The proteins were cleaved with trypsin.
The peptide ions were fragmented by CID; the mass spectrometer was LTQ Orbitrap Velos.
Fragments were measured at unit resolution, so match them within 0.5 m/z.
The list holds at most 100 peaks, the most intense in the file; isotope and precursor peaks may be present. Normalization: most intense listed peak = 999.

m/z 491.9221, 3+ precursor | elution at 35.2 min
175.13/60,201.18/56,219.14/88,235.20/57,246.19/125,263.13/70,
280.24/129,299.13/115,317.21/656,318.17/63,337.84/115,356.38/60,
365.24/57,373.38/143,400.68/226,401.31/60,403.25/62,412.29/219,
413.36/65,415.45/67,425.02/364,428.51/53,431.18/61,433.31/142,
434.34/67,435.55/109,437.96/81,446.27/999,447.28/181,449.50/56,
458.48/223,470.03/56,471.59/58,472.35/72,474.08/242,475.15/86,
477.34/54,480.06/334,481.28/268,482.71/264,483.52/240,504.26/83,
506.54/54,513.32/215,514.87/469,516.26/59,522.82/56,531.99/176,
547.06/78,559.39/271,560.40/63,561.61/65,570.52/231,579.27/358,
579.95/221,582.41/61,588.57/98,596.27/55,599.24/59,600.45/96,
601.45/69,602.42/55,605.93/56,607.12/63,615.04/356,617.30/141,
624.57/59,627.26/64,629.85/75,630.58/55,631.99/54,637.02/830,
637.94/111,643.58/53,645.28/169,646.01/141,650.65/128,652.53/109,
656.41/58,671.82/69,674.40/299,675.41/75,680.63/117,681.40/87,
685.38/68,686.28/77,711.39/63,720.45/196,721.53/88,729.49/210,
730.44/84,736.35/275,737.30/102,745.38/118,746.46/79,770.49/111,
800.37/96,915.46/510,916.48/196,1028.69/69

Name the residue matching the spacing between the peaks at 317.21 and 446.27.
The spacing of 129.06 matches glutamate (E), whose residue mass is 129.04.

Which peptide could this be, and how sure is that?
VAQITSEADLEAAR
Conf.: 0.99

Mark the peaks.
446.27: y(4) | 317.21: y(3) | 915.46: b(9) | 514.87: b(10)++ | 579.27: b(11)++ | 615.04: b(12)++ | 674.40: y(6) | 559.39: y(5) | 570.52: b(11)-H2O++ | 400.68: b(8)++ | 458.48: b(9)++ | 412.29: b(4) | 513.32: b(5) | 729.49: b(7) | 916.48: b(9) M+1 | 447.28: y(4) M+1 | 531.99: y(10)++ | 373.38: y(7)++ | 280.24: y(5)++ | 650.65: b(13)++ | 246.19: y(2) | 745.38: y(7) | 337.84: y(6)++ | 299.13: b(3) or y(3)-H2O | 652.53: y(12)++ | 588.57: y(11)++ | 600.45: b(6) | 800.37: b(8) | 730.44: b(7) M+1 | 437.96: y(8)++ | 675.41: y(6) M+1 | 1028.69: b(10) | 413.36: b(4) M+1 | 711.39: b(7)-H2O | 560.40: y(5) M+1 | 582.41: b(6)-H2O | 175.13: y(1) | 656.41: y(6)-H2O

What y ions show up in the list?
y1, y2, y3, y4, y5, y6, y7, y8, y10, y11 and y12.

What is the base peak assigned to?
Ion: y(4). m/z: 446.27. Corresponds to the last 4 residues (EAAR), charge 1+.

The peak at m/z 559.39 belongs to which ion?
Peak m/z 559.39 -> y(5): the last 5 residues (LEAAR), charge 1+.